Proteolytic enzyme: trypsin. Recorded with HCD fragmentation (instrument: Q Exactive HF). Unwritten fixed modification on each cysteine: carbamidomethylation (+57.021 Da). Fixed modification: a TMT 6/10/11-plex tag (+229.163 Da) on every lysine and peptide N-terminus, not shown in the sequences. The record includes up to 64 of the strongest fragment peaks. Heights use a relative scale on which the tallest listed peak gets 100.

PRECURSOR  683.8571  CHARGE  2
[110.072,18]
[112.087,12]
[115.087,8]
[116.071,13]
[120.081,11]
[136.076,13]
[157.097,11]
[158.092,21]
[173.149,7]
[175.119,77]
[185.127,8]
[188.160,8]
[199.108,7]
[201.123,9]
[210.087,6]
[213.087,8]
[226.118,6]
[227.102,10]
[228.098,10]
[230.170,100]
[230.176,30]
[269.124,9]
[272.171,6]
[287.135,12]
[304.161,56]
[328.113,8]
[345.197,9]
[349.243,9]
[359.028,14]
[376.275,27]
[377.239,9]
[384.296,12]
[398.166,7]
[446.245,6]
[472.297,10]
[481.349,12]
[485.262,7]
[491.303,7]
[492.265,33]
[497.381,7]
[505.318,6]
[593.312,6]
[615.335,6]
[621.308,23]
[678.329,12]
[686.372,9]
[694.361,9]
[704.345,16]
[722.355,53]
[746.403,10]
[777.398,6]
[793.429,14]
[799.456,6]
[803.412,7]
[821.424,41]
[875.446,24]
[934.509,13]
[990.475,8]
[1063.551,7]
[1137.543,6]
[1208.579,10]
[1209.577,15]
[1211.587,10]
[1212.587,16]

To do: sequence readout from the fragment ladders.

With a charge of 2+, the precursor at m/z 683.8571 amounts to 1365.700 Da as a neutral molecule.

y ions, from the C-terminus, starting at water plus a proton (19.018):
y1 175.119: +156.101 = R
y2 304.161: +129.042 = E
y? 746.403: +442.242 = residues not identified by this step
y? 875.446: +129.043 = E
y? 990.475: +115.029 = D
Delta (MH+ - last y): 376.23 = F with the terminal +229.16

The b-ion series, read from the N-terminus, with a start of 1.007 (one proton):
b1 377.239: +376.232 = F with the terminal +229.16
b2 492.265: +115.026 = D
b3 621.308: +129.043 = E
b4 722.355: +101.047 = T
b5 821.424: +99.069 = V
b6 934.509: +113.085 = L/I
b7 1063.551: +129.042 = E
Between the last b ion and the whole peptide (MH+ - H2O): 285.15 = a gap (could be E + R, or V + W, in either order)

matched_peptide = FDETVIEER; calculated_mass = 1365.698 Da. These steps cannot tell L from I.

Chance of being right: 99%
Peak assignments: 175.12 is y1 | 304.16 is y2 | 746.40 is y6 | 875.45 is y7 | 990.48 is y8 | 377.24 is b1 | 492.27 is b2 | 621.31 is b3 | 722.36 is b4 | 821.42 is b5 | 934.51 is b6 | 1063.55 is b7 | 158.09 is y1-NH3 | 287.14 is y2-NH3 | 704.35 is b4-H2O | 803.41 is b5-H2O | 349.24 is a1 | 593.31 is a3 | 694.36 is a4 | 793.43 is a5 | 201.12 is TV internal | 112.09 is immonium R-NH3 | 120.08 is immonium F | 230.17 is tag ion